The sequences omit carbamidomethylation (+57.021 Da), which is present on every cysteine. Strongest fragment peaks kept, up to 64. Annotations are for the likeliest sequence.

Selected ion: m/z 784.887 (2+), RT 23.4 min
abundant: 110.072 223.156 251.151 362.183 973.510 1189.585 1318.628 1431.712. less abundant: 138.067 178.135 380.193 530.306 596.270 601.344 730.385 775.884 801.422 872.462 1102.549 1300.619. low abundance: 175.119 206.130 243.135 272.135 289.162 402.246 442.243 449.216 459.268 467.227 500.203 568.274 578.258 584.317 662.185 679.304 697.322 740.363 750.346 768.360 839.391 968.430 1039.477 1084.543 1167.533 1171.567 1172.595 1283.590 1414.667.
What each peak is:
m/z 1318.628: y13
m/z 223.156: a2
m/z 251.151: b2
m/z 110.072: imm(H)
m/z 1189.585: y12
m/z 362.183: b3-H2O
m/z 1431.712: y14
m/z 973.510: y10
m/z 872.462: y9
m/z 601.344: y6
m/z 801.422: y8
m/z 1300.619: y13-H2O
m/z 380.193: b3
m/z 775.884: parent-H2O++
m/z 1102.549: y11
m/z 730.385: y7
m/z 596.270: b5
m/z 530.306: y5
m/z 175.119: y1
m/z 459.268: y4
m/z 768.360: b7
m/z 839.391: b8
m/z 578.258: b5-H2O
m/z 679.304: b6-H2O
m/z 272.135: y2-NH3
m/z 968.430: b9
m/z 467.227: b4
m/z 289.162: y2
m/z 1171.567: y12-H2O
m/z 750.346: b7-H2O
m/z 697.322: b6
m/z 442.243: y4-NH3
m/z 1039.477: b10
m/z 243.135: internal-IE
m/z 568.274: a5
m/z 584.317: y6-NH3
m/z 1084.543: y11-H2O
m/z 1167.533: b12
m/z 402.246: y3
m/z 449.216: b4-H2O
m/z 740.363: a7
Assignment: HIESETAAEAAGINR 99%
Theoretical neutral mass: 1567.7590 Da
Matched intensity: 96%
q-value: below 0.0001
Protein match: Uncharacterized protein (FUG_LOCUS179057, A0A2H3H330)
Location: 234-248
Residues the ladder does not order: none

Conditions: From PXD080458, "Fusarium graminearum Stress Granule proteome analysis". In terms of species, the sample is from Fusarium graminearum. The sample: extract: stress granule-enriched fraction. Peptides were generated by digestion with trypsin. Instrument: Q Exactive.